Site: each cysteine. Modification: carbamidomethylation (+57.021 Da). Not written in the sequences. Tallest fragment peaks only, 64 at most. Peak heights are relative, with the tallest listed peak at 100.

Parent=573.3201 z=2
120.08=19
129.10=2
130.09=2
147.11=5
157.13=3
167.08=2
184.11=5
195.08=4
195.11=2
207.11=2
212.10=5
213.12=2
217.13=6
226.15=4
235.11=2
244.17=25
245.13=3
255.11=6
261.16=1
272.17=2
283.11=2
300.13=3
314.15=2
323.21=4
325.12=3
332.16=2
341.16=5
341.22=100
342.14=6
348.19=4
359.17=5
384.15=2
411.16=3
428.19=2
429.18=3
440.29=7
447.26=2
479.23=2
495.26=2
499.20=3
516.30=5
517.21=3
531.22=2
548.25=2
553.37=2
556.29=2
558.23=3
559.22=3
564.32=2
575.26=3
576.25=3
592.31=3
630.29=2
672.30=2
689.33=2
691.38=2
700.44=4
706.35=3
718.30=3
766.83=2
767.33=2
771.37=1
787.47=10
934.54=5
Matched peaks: [(147.11, "y1 +K"), (244.17, "y2 +P"), (341.22, "y3 +P"), (440.29, "y4 +V"), (553.37, "y5 +L"), (700.44, "y6 +F"), (787.47, "y7 +S"), (934.54, "y8 +F"), (516.30, "y9^2 +P"), (212.10, "b2 +NP"), (359.17, "b3 +F"), (706.35, "b6 +SFL"), (129.10, "y1-18"), (130.09, "y1-17"), (226.15, "y2-18"), (323.21, "y3-18"), (195.08, "b2-17"), (341.16, "b3-18"), (342.14, "b3-17"), (428.19, "b4-18"), (429.18, "b4-17"), (575.26, "b5-18"), (576.25, "b5-17"), (689.33, "b6-17"), (184.11, "a2"), (564.32, "precursor-18^2"), (195.11, "int PP"), (207.11, "int FS-28"), (217.13, "int PF-28"), (235.11, "int FS"), (245.13, "int PF"), (261.16, "int FL"), (314.15, "int PFS-18"), (332.16, "int PFS"), (348.19, "int SFL"), (447.26, "int SFLV"), (479.23, "int PFSF"), (495.26, "int FSFL"), (592.31, "int PFSFL"), (691.38, "int PFSFLV"), (120.08, "Imm-F")]
Assignment: NPFSFLVPPK
Certainty: 99%
PTMs: none
Formula: C57H84N12O13
Source protein: Glycinin G3 (GY3, P11828)
Observed mass: 1144.626 Da
Residues the ladder does not order: none

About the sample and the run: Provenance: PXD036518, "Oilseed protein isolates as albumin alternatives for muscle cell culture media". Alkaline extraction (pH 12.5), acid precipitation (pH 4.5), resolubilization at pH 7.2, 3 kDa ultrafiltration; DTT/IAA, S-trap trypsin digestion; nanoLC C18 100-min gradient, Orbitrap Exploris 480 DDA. Sample details: organism: Glycine max; material: soybean protein isolate; extract: alkaline extraction, acid precipitation, soluble at pH 7.2, ultrafiltration 3 kDa. The digest was prepared with trypsin. Setup: Orbitrap Exploris 480, HCD.